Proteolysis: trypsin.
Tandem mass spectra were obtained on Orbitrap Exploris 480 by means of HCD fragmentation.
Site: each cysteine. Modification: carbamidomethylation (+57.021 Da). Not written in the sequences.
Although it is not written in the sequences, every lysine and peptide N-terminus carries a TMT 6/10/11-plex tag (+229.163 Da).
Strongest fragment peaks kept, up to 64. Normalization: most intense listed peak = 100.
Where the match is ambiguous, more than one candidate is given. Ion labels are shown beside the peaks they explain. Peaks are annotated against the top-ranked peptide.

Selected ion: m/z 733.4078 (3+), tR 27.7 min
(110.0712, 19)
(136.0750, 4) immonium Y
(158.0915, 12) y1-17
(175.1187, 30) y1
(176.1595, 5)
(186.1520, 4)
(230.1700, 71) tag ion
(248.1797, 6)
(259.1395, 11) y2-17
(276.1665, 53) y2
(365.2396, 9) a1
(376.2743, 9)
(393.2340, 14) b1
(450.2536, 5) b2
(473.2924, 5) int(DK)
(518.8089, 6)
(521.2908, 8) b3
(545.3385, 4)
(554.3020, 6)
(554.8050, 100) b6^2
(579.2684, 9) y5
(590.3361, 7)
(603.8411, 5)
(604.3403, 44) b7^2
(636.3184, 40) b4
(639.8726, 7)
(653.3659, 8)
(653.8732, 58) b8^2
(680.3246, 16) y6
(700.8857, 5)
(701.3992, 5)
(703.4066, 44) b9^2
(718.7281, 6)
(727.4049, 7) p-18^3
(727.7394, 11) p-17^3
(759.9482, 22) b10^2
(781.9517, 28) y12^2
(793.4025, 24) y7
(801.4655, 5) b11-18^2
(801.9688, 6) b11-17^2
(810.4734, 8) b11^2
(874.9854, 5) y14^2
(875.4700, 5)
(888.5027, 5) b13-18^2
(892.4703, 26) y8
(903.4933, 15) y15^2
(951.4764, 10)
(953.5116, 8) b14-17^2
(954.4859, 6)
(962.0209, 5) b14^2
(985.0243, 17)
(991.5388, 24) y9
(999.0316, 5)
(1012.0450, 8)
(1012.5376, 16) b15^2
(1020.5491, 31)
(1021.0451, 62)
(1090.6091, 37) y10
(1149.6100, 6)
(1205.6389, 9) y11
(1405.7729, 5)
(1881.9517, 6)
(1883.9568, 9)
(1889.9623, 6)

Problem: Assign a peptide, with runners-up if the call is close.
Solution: YGADKDVVVLTSSQ(deam)TR (prob. 0.98)

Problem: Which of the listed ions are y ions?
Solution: y1, y2, y5, y6, y7, y8, y9, y10, y11, y12, y14 and y15.

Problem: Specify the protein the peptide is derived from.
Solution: Retinol-binding protein 3 (RBP3, P10745), residues 221 to 236.

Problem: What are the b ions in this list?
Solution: b1, b2, b3, b4, b6, b7, b8, b9, b10, b11, b14 and b15.